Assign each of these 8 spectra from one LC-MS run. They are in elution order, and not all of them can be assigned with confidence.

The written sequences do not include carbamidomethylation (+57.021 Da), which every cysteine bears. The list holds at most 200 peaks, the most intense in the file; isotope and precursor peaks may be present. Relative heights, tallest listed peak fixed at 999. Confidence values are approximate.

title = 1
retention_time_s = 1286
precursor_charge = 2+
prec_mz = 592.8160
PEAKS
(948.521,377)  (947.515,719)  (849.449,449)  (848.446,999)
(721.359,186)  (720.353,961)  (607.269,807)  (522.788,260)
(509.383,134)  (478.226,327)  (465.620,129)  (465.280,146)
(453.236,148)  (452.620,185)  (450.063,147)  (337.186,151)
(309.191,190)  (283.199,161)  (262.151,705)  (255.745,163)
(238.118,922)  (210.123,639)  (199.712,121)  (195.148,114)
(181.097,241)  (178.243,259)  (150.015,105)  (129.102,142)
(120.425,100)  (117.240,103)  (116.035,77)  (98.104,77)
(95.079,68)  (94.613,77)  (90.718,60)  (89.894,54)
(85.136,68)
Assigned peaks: 848.446 = y7, 720.353 = y6, 238.118 = b3, 607.269 = y5, 947.515 = y8, 262.151 = y2, 210.123 = a3, 849.449 = y7 M+1, 948.521 = y8 M+1, 478.226 = y4, 522.788 = y9++, 181.097 = internal-T[-18.0106]P, 309.191 = a4, 721.359 = y6 M+1, 337.186 = b4, 453.236 = b9-H2O++, 465.280 = b5
Best match: GT[-18.0106]PVKIESESR
Probability: 90%
Explained intensity: 78%

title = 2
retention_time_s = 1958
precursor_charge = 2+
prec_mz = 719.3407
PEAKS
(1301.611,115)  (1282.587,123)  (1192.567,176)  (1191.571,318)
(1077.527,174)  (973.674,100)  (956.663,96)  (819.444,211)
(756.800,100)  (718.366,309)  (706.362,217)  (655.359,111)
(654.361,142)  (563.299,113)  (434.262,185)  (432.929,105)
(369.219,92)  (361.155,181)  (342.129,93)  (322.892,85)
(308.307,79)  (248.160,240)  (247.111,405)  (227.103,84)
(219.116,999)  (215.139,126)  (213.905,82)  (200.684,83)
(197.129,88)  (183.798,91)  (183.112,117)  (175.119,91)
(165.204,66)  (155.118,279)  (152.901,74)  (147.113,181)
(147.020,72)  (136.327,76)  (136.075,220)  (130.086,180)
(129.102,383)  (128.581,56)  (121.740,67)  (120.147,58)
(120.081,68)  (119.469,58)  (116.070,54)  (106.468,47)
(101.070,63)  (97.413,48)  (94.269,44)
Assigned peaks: 219.116 = a2, 247.111 = b2, 129.102 = y1-H2O, 1191.571 = y10, 248.160 = y2, 706.362 = y6, 819.444 = y7, 434.262 = y4, 147.113 = y1, 361.155 = b3, 130.086 = y1-NH3, 1192.567 = y10 M+1, 1077.527 = y9, 183.112 = b2-CH4SO, 563.299 = y5
Best match: M[+15.9949]VNEELE[+14.0157]ESVTK
Probability: 85%
Runners-up: M[+15.9949]VNEELEE[+14.0157]SVTK - 5%
These differ only in where the modification sits.
Explained intensity: 54%

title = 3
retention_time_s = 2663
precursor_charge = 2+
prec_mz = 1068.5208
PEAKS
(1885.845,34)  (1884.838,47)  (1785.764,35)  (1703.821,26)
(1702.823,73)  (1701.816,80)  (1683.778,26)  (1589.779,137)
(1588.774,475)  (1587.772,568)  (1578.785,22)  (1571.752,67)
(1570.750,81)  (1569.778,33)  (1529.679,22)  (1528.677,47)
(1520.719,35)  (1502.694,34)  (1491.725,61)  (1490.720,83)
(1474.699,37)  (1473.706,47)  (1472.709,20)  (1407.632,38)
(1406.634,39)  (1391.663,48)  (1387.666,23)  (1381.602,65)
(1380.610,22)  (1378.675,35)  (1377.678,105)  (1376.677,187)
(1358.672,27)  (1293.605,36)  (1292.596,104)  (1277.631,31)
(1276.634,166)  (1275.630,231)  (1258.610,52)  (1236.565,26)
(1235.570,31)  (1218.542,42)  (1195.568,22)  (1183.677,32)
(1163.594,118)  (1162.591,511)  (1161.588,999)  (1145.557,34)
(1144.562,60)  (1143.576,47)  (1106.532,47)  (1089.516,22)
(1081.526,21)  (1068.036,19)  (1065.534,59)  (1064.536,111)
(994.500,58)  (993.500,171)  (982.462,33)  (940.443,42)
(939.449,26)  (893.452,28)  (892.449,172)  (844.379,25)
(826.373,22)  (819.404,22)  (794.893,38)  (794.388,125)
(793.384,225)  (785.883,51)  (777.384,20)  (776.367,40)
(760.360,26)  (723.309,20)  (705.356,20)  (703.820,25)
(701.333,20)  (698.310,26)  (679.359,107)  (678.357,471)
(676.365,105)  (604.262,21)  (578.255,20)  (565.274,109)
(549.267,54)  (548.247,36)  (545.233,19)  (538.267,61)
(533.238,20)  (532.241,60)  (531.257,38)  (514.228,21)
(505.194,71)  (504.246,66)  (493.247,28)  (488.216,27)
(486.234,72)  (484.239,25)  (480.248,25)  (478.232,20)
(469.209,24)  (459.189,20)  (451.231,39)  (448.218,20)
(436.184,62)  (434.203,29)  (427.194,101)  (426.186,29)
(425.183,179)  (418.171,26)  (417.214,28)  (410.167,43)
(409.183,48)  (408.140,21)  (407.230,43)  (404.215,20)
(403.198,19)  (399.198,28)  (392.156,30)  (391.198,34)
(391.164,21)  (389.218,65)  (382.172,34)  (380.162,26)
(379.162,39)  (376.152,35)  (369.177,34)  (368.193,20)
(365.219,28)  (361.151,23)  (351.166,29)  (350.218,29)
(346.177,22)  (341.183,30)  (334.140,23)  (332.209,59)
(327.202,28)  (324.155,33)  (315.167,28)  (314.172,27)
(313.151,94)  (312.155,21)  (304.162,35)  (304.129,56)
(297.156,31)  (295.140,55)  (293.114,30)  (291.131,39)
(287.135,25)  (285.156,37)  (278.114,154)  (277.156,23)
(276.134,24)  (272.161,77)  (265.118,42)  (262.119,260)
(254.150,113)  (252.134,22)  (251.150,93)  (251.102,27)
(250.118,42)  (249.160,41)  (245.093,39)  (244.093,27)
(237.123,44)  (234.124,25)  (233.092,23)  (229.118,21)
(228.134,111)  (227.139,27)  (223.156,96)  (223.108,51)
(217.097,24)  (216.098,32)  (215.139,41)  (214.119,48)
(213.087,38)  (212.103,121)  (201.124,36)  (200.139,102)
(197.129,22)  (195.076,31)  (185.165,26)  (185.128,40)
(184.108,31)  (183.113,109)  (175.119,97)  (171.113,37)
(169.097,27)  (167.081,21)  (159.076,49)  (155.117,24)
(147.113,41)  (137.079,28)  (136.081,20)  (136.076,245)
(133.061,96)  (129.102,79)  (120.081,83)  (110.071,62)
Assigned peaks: no ion series assigned
Best match: not identified

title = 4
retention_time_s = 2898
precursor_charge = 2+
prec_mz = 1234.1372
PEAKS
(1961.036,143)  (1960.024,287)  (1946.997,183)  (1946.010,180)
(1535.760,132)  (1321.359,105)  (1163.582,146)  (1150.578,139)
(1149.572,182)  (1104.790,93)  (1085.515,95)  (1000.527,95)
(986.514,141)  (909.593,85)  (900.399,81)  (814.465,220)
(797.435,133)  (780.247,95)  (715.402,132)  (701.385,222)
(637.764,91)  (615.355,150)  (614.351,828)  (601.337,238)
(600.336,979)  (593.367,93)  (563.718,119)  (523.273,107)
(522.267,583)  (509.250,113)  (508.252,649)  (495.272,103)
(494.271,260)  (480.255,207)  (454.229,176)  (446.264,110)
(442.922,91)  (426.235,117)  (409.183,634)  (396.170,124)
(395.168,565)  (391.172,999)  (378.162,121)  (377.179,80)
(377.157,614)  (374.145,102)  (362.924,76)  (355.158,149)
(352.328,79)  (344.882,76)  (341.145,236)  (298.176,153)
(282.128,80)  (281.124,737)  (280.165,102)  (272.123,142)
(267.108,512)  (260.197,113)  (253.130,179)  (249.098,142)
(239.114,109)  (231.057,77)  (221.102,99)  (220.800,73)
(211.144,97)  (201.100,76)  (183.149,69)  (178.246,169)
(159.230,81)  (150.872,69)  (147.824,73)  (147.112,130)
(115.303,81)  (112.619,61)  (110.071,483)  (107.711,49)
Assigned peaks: 391.172 = b3-H2O, 600.336 = y6, 281.124 = b2, 409.183 = b3, 522.267 = b4, 110.071 = immonium H, 494.271 = a4, 601.337 = y6 M+1, 341.145 = internal-PGGE, 701.385 = y7, 814.465 = y8, 1946.997 = y19 M+1, 1149.572 = y11, 1946.010 = y19, 253.130 = a2, 454.229 = internal-PGGEL, 298.176 = internal-PLS, 272.123 = internal-E[+14.0157]Q, 986.514 = y10, 1150.578 = y11 M+1, 797.435 = y8-NH3, 1535.760 = y15, 147.112 = y1, 260.197 = y2, 446.264 = y4, 523.273 = b4 M+1, 495.272 = a4 M+1, 280.165 = internal-PLS-H2O, 211.144 = internal-IP, 282.128 = b2 M+1, 183.149 = internal-IP-CO
Best match: HE[+14.0157]QIPLSLTVADYGDLTPGGELK
Probability: 65%

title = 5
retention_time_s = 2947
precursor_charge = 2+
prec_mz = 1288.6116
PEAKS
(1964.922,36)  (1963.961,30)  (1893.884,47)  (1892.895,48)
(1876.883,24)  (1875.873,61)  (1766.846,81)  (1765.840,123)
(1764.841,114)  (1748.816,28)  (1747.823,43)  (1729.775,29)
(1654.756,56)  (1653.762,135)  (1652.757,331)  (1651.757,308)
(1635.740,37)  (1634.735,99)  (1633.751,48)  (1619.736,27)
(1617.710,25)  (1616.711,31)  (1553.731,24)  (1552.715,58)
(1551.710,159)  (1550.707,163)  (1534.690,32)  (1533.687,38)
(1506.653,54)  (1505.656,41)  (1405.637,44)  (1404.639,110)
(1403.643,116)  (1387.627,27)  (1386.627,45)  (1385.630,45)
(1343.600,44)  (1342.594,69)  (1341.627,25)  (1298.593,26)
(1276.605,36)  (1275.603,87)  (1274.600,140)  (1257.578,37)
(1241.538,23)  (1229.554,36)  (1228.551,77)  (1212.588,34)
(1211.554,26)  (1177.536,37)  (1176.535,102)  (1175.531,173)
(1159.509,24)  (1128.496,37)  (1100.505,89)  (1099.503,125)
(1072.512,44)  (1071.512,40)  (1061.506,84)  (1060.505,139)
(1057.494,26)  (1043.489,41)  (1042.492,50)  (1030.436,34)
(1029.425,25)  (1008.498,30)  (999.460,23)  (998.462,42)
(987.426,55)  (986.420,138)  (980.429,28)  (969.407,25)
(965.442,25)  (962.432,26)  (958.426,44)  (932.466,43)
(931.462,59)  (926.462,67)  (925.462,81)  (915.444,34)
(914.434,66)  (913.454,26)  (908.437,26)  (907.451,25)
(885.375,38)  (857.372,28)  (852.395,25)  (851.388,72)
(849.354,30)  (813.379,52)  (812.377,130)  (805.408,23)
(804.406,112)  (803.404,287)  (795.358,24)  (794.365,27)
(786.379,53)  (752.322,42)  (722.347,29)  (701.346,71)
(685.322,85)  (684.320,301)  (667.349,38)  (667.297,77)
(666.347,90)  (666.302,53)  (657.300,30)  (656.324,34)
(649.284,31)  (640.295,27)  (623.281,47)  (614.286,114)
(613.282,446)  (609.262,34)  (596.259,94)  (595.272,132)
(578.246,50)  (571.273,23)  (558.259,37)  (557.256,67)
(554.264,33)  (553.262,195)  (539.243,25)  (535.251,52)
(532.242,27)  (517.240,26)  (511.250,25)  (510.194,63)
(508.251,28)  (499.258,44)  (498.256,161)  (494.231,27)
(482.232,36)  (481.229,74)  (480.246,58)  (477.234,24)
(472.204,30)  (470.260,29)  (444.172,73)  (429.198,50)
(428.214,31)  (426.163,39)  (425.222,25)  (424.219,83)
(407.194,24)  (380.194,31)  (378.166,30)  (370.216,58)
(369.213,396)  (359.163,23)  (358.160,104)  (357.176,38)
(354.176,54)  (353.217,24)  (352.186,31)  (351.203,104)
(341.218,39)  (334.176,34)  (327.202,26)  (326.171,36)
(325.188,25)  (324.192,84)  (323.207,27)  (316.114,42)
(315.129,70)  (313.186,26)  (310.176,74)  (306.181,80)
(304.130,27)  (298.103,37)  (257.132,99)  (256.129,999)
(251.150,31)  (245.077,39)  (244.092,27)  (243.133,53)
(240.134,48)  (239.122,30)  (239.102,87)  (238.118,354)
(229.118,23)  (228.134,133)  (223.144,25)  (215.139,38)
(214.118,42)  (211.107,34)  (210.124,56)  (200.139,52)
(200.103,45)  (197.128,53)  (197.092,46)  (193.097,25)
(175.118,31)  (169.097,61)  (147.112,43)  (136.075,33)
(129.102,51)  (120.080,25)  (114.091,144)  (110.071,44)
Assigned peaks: 256.129 = b2, 613.282 = b5, 369.213 = b3, 238.118 = b2-H2O, 1652.757 = y13 M+1, 1651.757 = y13, 684.320 = b6, 803.404 = y6, 553.262 = y4, 1175.531 = y9, 1550.707 = y12, 498.256 = b4, 1551.710 = y12 M+1, 114.091 = a1, 1274.600 = y10, 1060.505 = y8, 1653.762 = y13 M+2, 228.134 = a2, 595.272 = b5-H2O, 812.377 = b7, 1765.840 = y14 M+1, 1403.643 = y11, 614.286 = b5 M+1, 1764.841 = y14, 804.406 = y6 M+1, 1404.639 = y11 M+1, 358.160 = internal-IED, 351.203 = b3-H2O, 1176.535 = y9 M+1, 257.132 = b2 M+1, 1634.735 = y13-NH3, 596.259 = b5-NH3, 666.347 = y5, 1275.603 = y10 M+1, 239.102 = b2-NH3, 685.322 = b6 M+1, 1061.506 = y8 M+1, 424.219 = y3, 925.462 = b8, 1766.846 = y14 M+2, 667.297 = b6-NH3, 481.229 = b4-NH3, 310.176 = y2, 444.172 = internal-EDAQ, 315.129 = internal-DAQ, 926.462 = b8 M+1, 914.434 = y7-NH3, 510.194 = internal-DEQH, 1875.873 = y15-NH3, 931.462 = y7, 370.216 = b3 M+1, 1552.715 = y12 M+2, 480.246 = b4-H2O, 1654.756 = y13 M+3, 197.128 = internal-IT-H2O, 243.133 = internal-IE, 666.302 = b6-H2O, 786.379 = y6-NH3, 535.251 = y4-H2O, 813.379 = b7 M+1, 129.102 = y1-H2O, 1042.492 = y8-H2O, 429.198 = internal-IEDA, 1633.751 = y13-H2O, 1892.895 = y15, 1893.884 = y15 M+1, 1385.630 = y11-H2O, 200.103 = internal-AQ, 1386.627 = y11-H2O M+1, 499.258 = b4 M+1, 1405.637 = y11 M+2, 110.071 = immonium H, 147.112 = y1, 1747.823 = y14-NH3, 932.466 = y7 M+1, 316.114 = internal-EDA, 1043.489 = y8-H2O M+1, 245.077 = internal-ED, 341.218 = a3, 215.139 = internal-IT, 357.176 = internal-NIE, 1533.687 = y12-NH3, 667.349 = y5 M+1, 1177.536 = y9 M+2, 1635.740 = y13-NH3 M+1, 298.103 = internal-EDA-H2O, 1257.578 = y10-NH3, 1276.605 = y10 M+2, 482.232 = b4-NH3 M+1, 211.107 = internal-EV-H2O, 656.324 = a6, 915.444 = y7-NH3 M+1, 136.075 = immonium Y, 554.264 = y4 M+1, 1534.690 = y12-NH3 M+1, 380.194 = internal-HIE, 251.150 = internal-HI, 352.186 = b3-NH3, 428.214 = internal-DAQI, 378.166 = internal-TFE, 1008.498 = b9-H2O, 472.204 = internal-NIED, 239.122 = b2-H2O M+1, 470.260 = a4, 1748.816 = y14-NH3 M+1, 508.251 = internal-EQHI, 1387.627 = y11-H2O M+2, 494.231 = internal-HIEN, 794.365 = b7-H2O, 244.092 = internal-EN, 913.454 = y7-H2O, 908.437 = b8-NH3, 313.186 = internal-AQI, 907.451 = b8-H2O, 120.080 = immonium F, 425.222 = y3 M+1, 407.194 = y3-NH3, 1553.731 = y12 M+3, 1876.883 = y15-NH3 M+1, 795.358 = b7-NH3, 477.234 = internal-TFEV, 805.408 = y6 M+2, 229.118 = internal-EV, 359.163 = internal-IED M+1
Best match: [+42.0106]-VNIEDAQITFEVDEQHIENYK
Probability: 80%

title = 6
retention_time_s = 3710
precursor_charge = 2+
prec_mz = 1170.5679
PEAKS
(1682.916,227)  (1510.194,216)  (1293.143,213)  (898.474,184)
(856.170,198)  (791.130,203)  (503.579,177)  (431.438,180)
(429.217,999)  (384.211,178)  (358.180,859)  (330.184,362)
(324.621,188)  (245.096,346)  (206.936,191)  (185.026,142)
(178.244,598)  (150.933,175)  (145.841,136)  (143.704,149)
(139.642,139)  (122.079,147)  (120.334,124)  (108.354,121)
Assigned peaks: no ion series assigned
Best match: none found

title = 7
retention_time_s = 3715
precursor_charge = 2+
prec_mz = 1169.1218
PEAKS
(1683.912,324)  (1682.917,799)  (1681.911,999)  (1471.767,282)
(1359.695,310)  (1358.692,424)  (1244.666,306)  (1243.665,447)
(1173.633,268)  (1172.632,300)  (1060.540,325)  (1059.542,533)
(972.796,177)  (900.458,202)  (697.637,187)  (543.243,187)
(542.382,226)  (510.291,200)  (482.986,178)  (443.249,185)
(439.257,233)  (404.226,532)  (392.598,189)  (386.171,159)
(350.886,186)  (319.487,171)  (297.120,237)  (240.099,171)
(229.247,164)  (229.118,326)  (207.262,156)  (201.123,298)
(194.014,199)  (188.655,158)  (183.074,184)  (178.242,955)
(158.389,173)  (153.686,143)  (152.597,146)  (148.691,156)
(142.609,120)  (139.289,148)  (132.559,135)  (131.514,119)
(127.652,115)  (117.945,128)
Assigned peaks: 1681.911 = y15, 1682.917 = y15 M+1, 1059.542 = y9, 404.226 = y3, 1243.665 = y11, 1358.692 = y12, 229.118 = b2, 1060.540 = y9 M+1, 1683.912 = y15 M+2, 1359.695 = y12 M+1, 1244.666 = y11 M+1, 1172.632 = y10, 201.123 = a2, 1471.767 = y13, 1173.633 = y10 M+1, 439.257 = internal-PIID, 510.291 = internal-PIIDA
Best match: IDLEGQPIIDAIAE[+14.0157]NVIDTQR
Probability: 30%
Runners-up: IDLEGQPIIDAIAENVID[+14.0157]TQR - 5%
These differ only in where the modification sits.

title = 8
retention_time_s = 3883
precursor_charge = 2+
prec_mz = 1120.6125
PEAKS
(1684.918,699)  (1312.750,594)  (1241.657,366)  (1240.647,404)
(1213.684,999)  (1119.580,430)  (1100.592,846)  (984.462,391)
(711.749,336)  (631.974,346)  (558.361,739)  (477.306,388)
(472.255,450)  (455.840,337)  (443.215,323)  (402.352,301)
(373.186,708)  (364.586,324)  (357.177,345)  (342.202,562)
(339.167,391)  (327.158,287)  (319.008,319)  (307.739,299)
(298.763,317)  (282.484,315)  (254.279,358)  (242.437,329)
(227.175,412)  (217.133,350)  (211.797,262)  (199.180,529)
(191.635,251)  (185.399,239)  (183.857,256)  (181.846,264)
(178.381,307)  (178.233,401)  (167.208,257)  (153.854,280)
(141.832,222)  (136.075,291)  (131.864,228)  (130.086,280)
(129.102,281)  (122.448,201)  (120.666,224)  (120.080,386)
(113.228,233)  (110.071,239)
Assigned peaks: no ion series assigned
Best match: none found

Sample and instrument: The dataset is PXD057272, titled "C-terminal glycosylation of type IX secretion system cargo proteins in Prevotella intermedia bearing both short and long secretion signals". Origin (species): Prevotella intermedia ATCC 25611 = DSM 20706. Sample conditions: strain: ATCC 25611; medium: brain-heart infusion and tryptic soy broth with hemin, vitamin K and cysteine; time: 24 h growth. Peptides were produced with trypsin as the protease. The data come from Orbitrap Fusion Lumos.